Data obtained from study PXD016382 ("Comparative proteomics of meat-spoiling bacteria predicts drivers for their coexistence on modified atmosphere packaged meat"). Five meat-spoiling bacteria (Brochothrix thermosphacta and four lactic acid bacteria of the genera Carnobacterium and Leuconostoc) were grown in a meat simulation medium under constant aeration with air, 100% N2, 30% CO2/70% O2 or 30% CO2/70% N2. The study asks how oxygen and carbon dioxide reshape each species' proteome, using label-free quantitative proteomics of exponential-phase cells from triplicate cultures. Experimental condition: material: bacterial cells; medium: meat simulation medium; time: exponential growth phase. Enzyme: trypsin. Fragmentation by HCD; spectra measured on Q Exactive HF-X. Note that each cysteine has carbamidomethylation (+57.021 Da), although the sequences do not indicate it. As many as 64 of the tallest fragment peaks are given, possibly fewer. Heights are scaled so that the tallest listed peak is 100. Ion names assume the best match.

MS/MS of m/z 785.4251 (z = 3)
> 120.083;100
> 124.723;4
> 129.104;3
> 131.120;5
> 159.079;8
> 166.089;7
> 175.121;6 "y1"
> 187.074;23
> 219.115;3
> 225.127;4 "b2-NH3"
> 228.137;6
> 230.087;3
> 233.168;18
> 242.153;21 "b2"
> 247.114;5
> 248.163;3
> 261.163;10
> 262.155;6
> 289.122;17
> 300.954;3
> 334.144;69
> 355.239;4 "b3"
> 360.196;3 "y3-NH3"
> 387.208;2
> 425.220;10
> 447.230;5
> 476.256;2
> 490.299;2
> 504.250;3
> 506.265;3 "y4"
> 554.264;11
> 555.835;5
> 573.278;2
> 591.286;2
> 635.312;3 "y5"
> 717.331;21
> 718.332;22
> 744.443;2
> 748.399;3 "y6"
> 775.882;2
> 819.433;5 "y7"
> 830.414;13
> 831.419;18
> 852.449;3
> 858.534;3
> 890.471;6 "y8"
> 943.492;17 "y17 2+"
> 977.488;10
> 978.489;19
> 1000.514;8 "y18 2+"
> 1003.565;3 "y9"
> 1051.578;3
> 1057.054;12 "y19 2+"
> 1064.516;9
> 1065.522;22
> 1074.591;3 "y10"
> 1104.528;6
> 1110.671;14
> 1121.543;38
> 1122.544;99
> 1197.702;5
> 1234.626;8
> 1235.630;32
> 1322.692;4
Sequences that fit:
1. IQINPNEDIDKALAAIEETTR (prob. 0.90)
Monoisotopic mass: 2353.2125 Da | Mass error: +17.4 ppm | Intensity explained: 13% | Backbone bonds with an ion: 11 of 20 | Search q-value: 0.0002 | Precursor neutral mass: 2353.253 Da | Order not fixed by the main ion series: I1-Q2, P5-K11, E18-T20
Another precursor seems to contribute: DAFLGSFLYEYSR, 2+, precursor 784.39. Ions: b2 187.074 | y2 262.155 | b3 334.144 | y3 425.220 | b4 447.230 | b5 504.250 | y4 554.264 | b6 591.286 | y5 717.331 | y6 830.414 | y7 977.488 | y8 1064.516 | y9 1121.543 | y10 1234.626